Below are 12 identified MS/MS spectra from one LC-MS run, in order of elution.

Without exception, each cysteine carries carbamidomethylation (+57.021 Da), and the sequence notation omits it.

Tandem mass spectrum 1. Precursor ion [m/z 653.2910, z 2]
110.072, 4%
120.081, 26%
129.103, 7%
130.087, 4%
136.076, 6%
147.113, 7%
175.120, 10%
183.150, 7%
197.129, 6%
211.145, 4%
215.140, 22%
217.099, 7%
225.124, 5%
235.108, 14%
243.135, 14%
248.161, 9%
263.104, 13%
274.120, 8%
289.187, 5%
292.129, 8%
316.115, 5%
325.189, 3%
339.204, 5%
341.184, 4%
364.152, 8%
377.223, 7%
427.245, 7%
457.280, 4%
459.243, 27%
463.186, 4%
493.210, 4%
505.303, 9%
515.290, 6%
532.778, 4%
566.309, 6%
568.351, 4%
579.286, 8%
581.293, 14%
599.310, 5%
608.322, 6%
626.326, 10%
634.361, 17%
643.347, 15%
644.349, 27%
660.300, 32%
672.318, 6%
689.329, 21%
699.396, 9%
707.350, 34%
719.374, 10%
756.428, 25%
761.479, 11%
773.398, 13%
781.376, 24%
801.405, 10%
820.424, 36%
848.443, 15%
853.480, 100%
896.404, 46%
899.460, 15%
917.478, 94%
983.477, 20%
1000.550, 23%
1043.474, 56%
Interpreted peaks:
120.081	imm(F)
129.103	y1-H2O+
130.087	y1-NH3+
136.076	imm(Y)
147.113	y1+
235.108	a2+
263.104	b2+
289.187	y3+
316.115	int. DEA
364.152	int. EAY
463.186	int. FDEA
581.293	y5+
781.376	y7+
896.404	y8+
1043.474	y9+
Proposed sequence: FDFDEAYEAAK (0.90)
Molecular formula: C60H80N12O21
Theoretical neutral mass: 1304.5561 Da
Taxon: Toxoplasma gondii
Observed mass: 1304.567 Da

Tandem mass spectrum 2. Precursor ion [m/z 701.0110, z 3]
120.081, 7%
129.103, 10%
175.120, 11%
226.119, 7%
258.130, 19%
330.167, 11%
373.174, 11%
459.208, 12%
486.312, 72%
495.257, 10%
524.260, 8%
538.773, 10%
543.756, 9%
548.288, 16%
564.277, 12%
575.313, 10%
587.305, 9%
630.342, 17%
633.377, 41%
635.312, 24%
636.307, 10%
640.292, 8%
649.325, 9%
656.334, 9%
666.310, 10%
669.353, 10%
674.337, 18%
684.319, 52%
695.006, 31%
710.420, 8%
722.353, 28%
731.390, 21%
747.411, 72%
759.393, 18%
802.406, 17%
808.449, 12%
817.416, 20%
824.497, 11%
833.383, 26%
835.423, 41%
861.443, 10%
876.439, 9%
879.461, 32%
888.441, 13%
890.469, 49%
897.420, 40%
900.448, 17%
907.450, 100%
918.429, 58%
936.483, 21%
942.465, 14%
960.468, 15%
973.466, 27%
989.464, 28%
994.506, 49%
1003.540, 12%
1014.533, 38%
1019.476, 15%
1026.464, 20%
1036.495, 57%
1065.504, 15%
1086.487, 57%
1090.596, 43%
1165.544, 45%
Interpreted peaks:
120.081	imm(F)
175.120	y1+
330.167	int. SIE
486.312	y4+
524.260	b10-H2O++
564.277	int. PHSIE
633.377	y5+
635.312	b6+
695.006	p-H2O+++
722.353	b7+
747.411	y6+
817.416	b8-H2O+
835.423	b8+
907.450	y7+
936.483	b9+
1019.476	y8-NH3+
1036.495	y8+
1065.504	b10+
1165.544	y9+
Proposed sequence: APHSIESLTEECNFPLTR (0.99)
Molecular formula: C90H141N25O31S
Theoretical neutral mass: 2099.9946 Da
Taxon: Toxoplasma gondii
Observed mass: 2100.011 Da

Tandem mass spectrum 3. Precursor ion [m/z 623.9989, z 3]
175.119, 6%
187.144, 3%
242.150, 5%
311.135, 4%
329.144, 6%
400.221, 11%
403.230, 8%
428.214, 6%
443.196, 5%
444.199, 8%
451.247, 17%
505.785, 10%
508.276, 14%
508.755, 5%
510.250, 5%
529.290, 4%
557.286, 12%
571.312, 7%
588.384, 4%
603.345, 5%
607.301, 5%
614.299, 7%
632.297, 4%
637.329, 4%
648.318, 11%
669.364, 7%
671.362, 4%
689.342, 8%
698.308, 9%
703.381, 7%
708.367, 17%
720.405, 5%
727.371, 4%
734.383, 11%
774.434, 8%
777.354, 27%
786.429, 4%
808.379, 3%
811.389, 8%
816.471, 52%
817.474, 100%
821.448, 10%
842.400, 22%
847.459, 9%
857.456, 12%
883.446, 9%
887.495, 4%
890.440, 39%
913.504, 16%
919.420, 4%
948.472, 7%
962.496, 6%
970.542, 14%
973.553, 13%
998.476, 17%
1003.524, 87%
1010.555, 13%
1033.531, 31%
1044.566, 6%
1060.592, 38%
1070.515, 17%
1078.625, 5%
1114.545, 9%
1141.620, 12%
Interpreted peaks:
175.119	y1+
400.221	y7-NH3++
505.785	y9++
703.381	y6+
816.471	y7+
842.400	b9-H2O+
913.504	y8+
1010.555	y9+
Proposed sequence: LFSSGGPDVPPLEAVTQR (0.90)
Molecular formula: C83H132N22O27
Theoretical neutral mass: 1868.9632 Da
Taxon: Toxoplasma gondii
Observed mass: 1868.975 Da
Likely co-fragmented peptide: IQLIENMLDR [z=2] - b2+ 242.150, y3+ 403.230, y5+ 648.318, y6+ 777.354, y7+ 890.440, y8+ 1003.524

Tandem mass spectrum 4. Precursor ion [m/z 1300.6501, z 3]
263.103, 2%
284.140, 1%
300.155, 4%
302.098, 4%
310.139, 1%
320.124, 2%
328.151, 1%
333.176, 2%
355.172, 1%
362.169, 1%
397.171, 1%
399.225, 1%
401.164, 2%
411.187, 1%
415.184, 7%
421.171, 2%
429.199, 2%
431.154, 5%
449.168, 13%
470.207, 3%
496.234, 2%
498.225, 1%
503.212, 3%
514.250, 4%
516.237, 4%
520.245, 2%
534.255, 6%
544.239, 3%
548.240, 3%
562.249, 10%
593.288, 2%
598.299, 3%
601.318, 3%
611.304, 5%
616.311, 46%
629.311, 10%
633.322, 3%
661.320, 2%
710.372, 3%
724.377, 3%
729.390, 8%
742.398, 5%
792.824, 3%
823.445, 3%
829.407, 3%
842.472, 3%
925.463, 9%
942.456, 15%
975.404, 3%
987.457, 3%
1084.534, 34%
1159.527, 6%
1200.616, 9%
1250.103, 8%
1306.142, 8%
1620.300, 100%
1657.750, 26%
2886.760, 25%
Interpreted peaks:
263.103	b2+
284.140	int. PW
300.155	int. GEI
302.098	int. DGE
310.139	int. PTE-H2O
320.124	b3+
328.151	int. PTE
333.176	y3+
399.225	int. GEIV
415.184	int. DGEI
421.171	a4+
429.199	int. PTET
431.154	b4-H2O+
449.168	b4+
470.207	int. PWAD
534.255	y9-NH3++
544.239	b5-H2O+
562.249	b5+
598.299	y5-H2O+
616.311	y5+
629.311	int. PTETSL
633.322	a6+
661.320	b6+
729.390	y6+
829.407	y14++
1084.534	y9+
1306.142	y23++
1620.300	y29++
Proposed sequence: FDGEIVPTETSLIVNGQEVTISNTRDPEEIPWADK (0.90)
Molecular formula: C171H267N43O61
Theoretical neutral mass: 3898.9113 Da
Observed mass: 3898.928 Da

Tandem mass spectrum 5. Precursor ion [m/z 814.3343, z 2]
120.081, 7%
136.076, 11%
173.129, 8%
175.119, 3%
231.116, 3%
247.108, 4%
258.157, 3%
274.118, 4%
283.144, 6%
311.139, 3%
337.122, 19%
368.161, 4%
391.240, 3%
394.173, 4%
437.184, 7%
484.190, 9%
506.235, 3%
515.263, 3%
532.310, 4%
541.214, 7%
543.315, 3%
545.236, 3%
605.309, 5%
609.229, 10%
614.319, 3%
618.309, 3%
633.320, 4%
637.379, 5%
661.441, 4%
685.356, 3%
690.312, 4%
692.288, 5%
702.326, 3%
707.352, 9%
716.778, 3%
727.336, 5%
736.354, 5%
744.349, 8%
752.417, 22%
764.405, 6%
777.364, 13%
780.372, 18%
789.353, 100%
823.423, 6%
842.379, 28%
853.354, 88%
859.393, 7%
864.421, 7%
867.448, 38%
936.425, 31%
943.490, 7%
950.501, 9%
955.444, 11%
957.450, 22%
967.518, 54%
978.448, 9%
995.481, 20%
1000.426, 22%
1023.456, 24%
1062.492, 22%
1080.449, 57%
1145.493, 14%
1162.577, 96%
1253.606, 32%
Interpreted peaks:
120.081	imm(F)
136.076	imm(Y)
175.119	y1+
258.157	y2-CH4SO+
337.122	b2+
437.184	y3+
484.190	b3+
541.214	b4+
545.236	y5-CH4SO+
609.229	y5+
789.353	y7-CH4SO+
853.354	y7+
936.425	y8-CH4SO+
1000.426	y8+
1023.456	y9-CH4SO+
Proposed sequence: [Acetyl]-MYFGSFPFGDDM[Oxidation]R (0.99)
Molecular formula: C74H98N16O22S2
Theoretical neutral mass: 1626.6483 Da
Taxon: Toxoplasma gondii
Observed mass: 1626.654 Da

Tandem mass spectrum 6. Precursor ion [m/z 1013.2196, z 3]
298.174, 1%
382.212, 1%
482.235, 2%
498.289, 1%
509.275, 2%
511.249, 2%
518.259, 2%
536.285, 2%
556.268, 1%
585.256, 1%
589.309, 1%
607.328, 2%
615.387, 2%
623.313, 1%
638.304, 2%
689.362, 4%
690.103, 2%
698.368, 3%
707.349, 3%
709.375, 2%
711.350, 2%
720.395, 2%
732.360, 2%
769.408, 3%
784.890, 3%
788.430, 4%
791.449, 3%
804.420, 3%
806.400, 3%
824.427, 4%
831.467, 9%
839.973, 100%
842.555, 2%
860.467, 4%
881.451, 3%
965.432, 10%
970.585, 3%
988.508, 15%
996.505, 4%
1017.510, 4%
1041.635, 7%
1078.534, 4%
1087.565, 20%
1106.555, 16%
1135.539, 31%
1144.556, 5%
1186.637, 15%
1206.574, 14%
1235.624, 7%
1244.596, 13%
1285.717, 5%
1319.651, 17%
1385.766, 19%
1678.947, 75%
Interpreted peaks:
382.212	int. PGAVG
482.235	b7-H2O+
509.275	int. PPVTN
615.387	y5+
707.349	b10-H2O+
791.449	y14++
824.427	b11+
831.467	y15-NH3++
839.973	y15++
881.451	b12+
970.585	y8+
1017.510	b14-H2O+
1041.635	y9+
1106.555	b15+
1385.766	y12+
1678.947	y15+
Proposed sequence: SVGAGGAPGAVGPGAPGVPPVTNEAELLEVLVR (0.90)
Molecular formula: C134H221N37O43
Theoretical neutral mass: 3036.6244 Da
Observed mass: 3036.637 Da
Likely co-fragmented peptide: TPVLSAEASTGETPNLGEVVVAEVGWDALK [z=3] - b3+ 298.174, y6+ 689.362, b8+ 769.408, y7+ 788.430, y9+ 988.508, b13+ 1244.596, y12+ 1285.717

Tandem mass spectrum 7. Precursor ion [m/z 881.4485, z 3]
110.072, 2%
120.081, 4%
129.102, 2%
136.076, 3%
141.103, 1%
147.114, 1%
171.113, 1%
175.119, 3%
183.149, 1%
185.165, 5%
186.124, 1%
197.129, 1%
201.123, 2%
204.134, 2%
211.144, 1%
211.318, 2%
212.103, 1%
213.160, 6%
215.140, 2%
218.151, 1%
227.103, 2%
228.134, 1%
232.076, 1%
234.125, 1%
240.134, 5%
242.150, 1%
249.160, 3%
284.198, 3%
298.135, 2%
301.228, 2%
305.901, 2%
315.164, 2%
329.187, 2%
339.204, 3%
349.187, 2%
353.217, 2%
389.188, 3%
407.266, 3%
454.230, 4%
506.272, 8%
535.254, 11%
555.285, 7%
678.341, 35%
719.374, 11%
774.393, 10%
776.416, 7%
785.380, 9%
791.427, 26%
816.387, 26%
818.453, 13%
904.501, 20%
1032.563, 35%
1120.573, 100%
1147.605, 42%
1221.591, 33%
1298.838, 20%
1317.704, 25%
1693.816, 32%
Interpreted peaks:
110.072	imm(H)
171.113	int. AV
175.119	y1+
185.165	a2+
201.123	int. TV
213.160	b2+
227.103	int. PE
232.076	int. AC
284.198	b3+
349.187	y3+
506.272	int. PAVHT
678.341	y6+
774.393	y7-NH3+
791.427	y7+
904.501	y8+
1120.573	y10+
1693.816	y15+
Proposed sequence: VLACPAVHTPEM[Oxidation]TVSELLSELSSR (0.90)
Molecular formula: C112H188N30O39S2
Theoretical neutral mass: 2641.3091 Da
Observed mass: 2641.324 Da
Likely co-fragmented peptide: LYPAAVDTIVAIMAEGK [z=2] - y1+ 147.114, y2+ 204.134, y5+ 535.254, y7+ 719.374, y11+ 1147.605, y13+ 1317.704

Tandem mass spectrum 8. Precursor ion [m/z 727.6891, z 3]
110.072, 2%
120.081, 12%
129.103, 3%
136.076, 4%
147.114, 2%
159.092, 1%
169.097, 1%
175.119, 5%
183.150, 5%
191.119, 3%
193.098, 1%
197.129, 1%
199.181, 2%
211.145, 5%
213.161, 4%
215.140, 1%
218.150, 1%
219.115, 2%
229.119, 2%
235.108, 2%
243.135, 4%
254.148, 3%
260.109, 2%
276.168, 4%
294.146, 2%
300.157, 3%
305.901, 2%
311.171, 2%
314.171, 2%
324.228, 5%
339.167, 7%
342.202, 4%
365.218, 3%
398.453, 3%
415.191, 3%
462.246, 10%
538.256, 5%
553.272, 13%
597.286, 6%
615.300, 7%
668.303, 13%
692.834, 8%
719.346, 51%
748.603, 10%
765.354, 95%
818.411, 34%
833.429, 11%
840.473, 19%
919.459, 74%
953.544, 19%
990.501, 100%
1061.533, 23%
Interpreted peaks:
136.076	imm(Y)
159.092	imm(W)
175.119	y1+
215.140	int. LE-CO
235.108	int. AY
243.135	int. LE
276.168	y2+
300.157	int. VAE
314.171	int. LEA
339.167	b3-H2O+
462.246	y3+
719.346	y5+
818.411	y6+
919.459	y7+
990.501	y8+
1061.533	y9+
Proposed sequence: ENLEAYVAETAATVQEWTR (0.90)
Molecular formula: C95H145N25O34
Theoretical neutral mass: 2180.0386 Da
Taxon: Toxoplasma gondii
Observed mass: 2180.045 Da

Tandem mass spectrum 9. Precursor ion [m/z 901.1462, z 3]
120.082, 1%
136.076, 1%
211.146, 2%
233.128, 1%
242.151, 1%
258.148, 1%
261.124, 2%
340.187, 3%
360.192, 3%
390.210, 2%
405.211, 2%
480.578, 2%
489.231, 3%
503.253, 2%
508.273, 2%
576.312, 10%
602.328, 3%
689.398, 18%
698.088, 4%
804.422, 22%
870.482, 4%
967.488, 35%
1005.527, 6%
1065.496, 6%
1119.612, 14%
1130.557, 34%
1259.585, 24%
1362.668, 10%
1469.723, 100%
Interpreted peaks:
120.082	imm(F)
136.076	imm(Y)
211.146	int. IP
233.128	int. PY-CO
258.148	b2+
261.124	int. PY
340.187	int. EIP
360.192	int. PYV
390.210	y3+
503.253	int. PLEY
576.312	y5+
689.398	y6+
804.422	y7+
967.488	y8+
1119.612	b9+
1130.557	y9+
1259.585	y10+
1469.723	y12+
Proposed sequence: EKLLFPYVEIPLEYYDLSVTNR (0.90)
Molecular formula: C128H193N27O37
Theoretical neutral mass: 2700.4051 Da
Observed mass: 2700.417 Da

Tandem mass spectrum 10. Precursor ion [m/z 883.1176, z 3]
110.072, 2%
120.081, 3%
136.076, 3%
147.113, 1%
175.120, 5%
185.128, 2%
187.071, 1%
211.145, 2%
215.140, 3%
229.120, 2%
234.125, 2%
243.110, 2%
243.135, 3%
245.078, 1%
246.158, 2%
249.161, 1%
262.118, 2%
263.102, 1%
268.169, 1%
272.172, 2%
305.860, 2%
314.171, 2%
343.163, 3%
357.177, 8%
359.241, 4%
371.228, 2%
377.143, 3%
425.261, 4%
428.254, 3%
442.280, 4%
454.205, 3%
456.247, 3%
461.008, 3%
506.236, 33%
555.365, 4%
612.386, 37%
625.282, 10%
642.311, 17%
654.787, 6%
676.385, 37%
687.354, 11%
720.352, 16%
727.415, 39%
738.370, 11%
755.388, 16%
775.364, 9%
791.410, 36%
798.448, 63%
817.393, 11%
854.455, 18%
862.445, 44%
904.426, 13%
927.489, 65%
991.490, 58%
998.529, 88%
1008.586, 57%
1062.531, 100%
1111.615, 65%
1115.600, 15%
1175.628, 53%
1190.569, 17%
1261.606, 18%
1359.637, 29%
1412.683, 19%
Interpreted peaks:
120.081	imm(F)
175.120	y1+
185.128	int. LA
187.071	int. EG
215.140	a2+
229.120	int. VE
234.125	int. NF-CO
243.135	b2+
245.078	int. DE
246.158	y2+
262.118	int. NF
263.102	int. FD
314.171	int. LAE
343.163	int. ENV
357.177	b3+
359.241	y3+
377.143	int. NFD
428.254	a4+
442.280	y4-CH4SO+
456.247	b4+
555.365	y5-CH4SO+
612.386	y6-CH4SO+
625.282	b6-NH3+
642.311	b6+
676.385	y6+
727.415	y7-CH4SO+
738.370	b7-NH3+
755.388	b7+
791.410	y7+
798.448	y8-CH4SO+
854.455	b8+
862.445	y8+
927.489	y9-CH4SO+
991.490	y9+
998.529	y10-CH4SO+
1062.531	y10+
1111.615	y11-CH4SO+
1175.628	y11+
1359.637	b12+
Proposed sequence: IENVEGLVNFDEILAEADGIM[Oxidation]IAR (0.99)
Molecular formula: C115H187N29O40S
Theoretical neutral mass: 2646.3211 Da
Taxon: Toxoplasma gondii
Observed mass: 2646.331 Da

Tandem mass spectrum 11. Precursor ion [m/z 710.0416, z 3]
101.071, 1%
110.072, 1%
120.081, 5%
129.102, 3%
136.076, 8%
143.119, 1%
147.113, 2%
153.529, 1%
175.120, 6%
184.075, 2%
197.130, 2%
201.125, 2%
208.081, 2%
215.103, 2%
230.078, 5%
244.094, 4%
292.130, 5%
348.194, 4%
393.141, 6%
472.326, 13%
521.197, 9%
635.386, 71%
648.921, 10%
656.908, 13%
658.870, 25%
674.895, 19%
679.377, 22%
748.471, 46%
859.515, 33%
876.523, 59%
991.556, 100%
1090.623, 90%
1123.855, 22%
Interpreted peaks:
101.071	imm(Q)
136.076	imm(Y)
175.120	y1+
215.103	int. VD
230.078	b2+
244.094	int. DQ
292.130	int. YQ
348.194	int. LYA
393.141	b3+
472.326	y4+
521.197	b4+
635.386	y5+
748.471	y6+
876.523	y7+
991.556	y8+
1090.623	y9+
Proposed sequence: DNYQYQLIVDQLYALLR (0.99)
Molecular formula: C98H150N24O29
Theoretical neutral mass: 2127.1001 Da
Observed mass: 2127.103 Da

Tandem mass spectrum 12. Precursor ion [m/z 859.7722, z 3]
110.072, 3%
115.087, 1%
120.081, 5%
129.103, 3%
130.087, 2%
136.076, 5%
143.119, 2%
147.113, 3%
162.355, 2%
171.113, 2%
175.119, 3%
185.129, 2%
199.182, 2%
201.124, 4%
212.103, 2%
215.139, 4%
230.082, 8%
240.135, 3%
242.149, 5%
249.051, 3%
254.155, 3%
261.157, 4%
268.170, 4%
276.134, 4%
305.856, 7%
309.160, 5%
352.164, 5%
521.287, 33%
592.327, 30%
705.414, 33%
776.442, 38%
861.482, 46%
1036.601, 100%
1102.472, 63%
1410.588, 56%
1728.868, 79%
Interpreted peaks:
120.081	imm(F)
143.119	int. IG-CO
171.113	int. IG
175.119	y1+
185.129	int. LA
201.124	int. SI
212.103	int. NP
240.135	int. PAA
276.134	int. AGF
521.287	y5+
592.327	y6+
705.414	y7+
776.442	y8+
1036.601	y10+
1102.472	b12+
1410.588	b16-H2O+
Proposed sequence: ESGEIGSGEAANPAASIFLAIAGFAAR (0.90)
Molecular formula: C113H177N31O38
Theoretical neutral mass: 2576.2871 Da
Taxon: Toxoplasma gondii
Observed mass: 2576.295 Da

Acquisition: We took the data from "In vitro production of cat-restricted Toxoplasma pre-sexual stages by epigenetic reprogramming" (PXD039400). Organisms in this study: Homo sapiens and Toxoplasma gondii RH. Sample conditions: strain: RH AP2XII-1 mAID / AP2XI-2 mAID; material: infected human foreskin fibroblast cells; genotype: AP2XII-1 and AP2XI-2 conditional double knockdown (auxin-inducible degron); treatment: indole-3-acetic acid (AP2 depletion); time: 48 h; medium: DMEM with 10% fetal bovine serum. Proteins were proteolysed with trypsin. What were the spectra measured on? Q Exactive HF.